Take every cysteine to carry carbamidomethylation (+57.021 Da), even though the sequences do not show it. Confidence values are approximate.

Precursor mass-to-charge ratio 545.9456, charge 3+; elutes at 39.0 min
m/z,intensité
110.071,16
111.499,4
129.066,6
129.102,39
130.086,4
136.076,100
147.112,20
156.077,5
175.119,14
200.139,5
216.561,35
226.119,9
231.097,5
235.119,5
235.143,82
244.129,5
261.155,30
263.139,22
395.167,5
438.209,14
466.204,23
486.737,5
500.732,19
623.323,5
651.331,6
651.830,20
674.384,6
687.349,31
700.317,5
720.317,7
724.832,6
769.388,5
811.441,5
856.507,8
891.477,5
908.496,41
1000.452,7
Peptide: VYAGAEHPHTAQINK
Estimated probability: 0.99
Molecular formula: C72H110N22O22
Error: -0.9 ppm
Bond coverage: 8 of 14
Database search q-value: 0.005
Precursor neutral mass: 1634.815 Da
Marked peaks: immonium H = 110.07, internal AG = 129.07, y(1)-18 = 129.10, y(1)-17 = 130.09, immonium Y = 136.08, y(1) = 147.11, internal HP = 235.12, a(2) = 235.14, y(2)-17 = 244.13, y(2) = 261.16, b(2) = 263.14, internal GAEH = 395.17, internal HTAQ = 438.21, y(11)^2 = 623.32, y(12)^2 = 651.83, y(6) = 674.38, y(13)^2 = 687.35, y(7) = 811.44, y(8) = 908.50

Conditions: Sample conditions: organism: microbial mat metagenome (Epsilon- and Gammaproteobacteria); material: filamentous microbial biofilm; setting: shallow-water marine gas vent, about 3 m depth; extract: total protein, Laemmli buffer and urea, in-gel trypsin digest; method: label-free nanoLC-MS/MS, C18, Q Exactive HF, data-dependent acquisition. Proteolysis was carried out with trypsin.